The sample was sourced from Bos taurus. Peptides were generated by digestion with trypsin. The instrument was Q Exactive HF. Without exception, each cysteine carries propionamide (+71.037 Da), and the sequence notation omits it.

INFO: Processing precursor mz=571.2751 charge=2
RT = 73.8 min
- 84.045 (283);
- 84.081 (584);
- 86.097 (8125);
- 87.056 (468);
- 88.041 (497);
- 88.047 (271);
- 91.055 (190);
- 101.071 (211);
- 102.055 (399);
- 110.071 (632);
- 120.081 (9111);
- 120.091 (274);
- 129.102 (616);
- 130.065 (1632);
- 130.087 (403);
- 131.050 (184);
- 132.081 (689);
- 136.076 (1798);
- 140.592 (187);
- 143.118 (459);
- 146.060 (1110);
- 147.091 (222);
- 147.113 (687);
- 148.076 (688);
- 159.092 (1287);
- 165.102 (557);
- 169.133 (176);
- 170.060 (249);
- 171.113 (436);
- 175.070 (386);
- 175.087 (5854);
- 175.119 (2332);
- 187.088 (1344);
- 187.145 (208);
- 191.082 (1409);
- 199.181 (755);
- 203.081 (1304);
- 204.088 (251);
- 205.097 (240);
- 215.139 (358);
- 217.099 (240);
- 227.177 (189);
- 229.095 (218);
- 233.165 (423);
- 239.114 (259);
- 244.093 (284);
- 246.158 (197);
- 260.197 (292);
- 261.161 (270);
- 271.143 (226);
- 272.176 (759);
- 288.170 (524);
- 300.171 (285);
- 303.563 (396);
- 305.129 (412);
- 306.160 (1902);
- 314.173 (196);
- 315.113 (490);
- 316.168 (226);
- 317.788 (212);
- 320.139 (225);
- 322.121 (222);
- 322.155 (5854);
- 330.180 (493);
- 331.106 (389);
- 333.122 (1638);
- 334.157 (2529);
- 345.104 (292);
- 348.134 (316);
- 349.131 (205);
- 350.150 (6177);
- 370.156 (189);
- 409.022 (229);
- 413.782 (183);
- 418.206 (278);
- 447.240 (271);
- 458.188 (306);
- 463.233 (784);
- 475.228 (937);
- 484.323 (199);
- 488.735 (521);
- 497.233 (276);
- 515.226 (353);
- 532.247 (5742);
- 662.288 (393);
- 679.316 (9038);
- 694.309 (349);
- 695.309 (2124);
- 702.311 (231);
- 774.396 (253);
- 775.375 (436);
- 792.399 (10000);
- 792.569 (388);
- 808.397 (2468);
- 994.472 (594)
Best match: FW[+15.9949]LFGGNER (likely)
Measured neutral mass: 1140.536 Da
Assignments: imm. E-H2O (84.045) | imm. L/I (86.097) | imm. N (87.056) | imm. E (102.055) | imm. F (120.081) | imm. W (159.092) | y_1 (175.119) | int(FG) (205.097) | int(GGN) (229.095) | int(LF-CO) (233.165) | int(NE) (244.093) | int(LF) (261.161) | a_2 (322.155) | b_2 (350.150) | y_3 (418.206) | b_3 (463.233) | y_4 (475.228) | y_8-H2O^2 (488.735) | y_5 (532.247) | y_6-NH3 (662.288) | y_6 (679.316) | y_7-H2O (774.396) | y_7-NH3 (775.375) | y_7 (792.399) | y_8 (994.472)